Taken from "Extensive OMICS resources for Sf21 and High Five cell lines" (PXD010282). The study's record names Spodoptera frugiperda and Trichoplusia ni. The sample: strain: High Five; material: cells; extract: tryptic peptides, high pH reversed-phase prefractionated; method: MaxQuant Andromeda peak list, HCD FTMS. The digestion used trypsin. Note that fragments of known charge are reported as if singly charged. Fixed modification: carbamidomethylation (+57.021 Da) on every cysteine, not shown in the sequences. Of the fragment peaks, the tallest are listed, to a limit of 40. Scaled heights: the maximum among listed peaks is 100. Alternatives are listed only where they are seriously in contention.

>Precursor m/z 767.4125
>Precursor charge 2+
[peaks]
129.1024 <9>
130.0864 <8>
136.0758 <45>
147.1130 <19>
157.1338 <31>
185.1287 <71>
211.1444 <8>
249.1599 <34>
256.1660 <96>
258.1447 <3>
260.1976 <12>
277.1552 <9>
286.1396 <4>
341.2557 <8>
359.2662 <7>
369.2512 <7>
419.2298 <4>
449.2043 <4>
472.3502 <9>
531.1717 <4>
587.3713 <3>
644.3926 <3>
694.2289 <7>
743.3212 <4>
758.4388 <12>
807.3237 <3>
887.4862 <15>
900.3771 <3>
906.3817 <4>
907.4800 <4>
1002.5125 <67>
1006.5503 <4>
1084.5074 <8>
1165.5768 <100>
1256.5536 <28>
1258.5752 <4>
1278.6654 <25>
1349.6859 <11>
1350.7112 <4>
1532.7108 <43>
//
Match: LAALYDENGDIVIK (confidence 99%)
Modifications: none
Molecular formula: C69H112N16O23
Calculated monoisotopic mass: 1532.8086 Da
Intensity explained: 82%
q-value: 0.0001
Measured neutral mass: 1532.810 Da
Order not shown by the fragments: L1-A2
Peak assignments: [(129.1024, "y1-H2O"), (130.0864, "y1-NH3"), (136.0758, "Imm-Y"), (147.1130, "y1"), (157.1338, "a2"), (185.1287, "b2"), (249.1599, "internal LY-CO"), (256.1660, "b3"), (260.1976, "y2"), (277.1552, "internal LY"), (286.1396, "internal GDI"), (341.2557, "y3-H2O"), (359.2662, "y3"), (369.2512, "b4"), (419.2298, "internal AALY"), (472.3502, "y4"), (587.3713, "y5"), (644.3926, "y6"), (758.4388, "y7"), (887.4862, "y8"), (1002.5125, "y9"), (1165.5768, "y10"), (1278.6654, "y11"), (1349.6859, "y12")]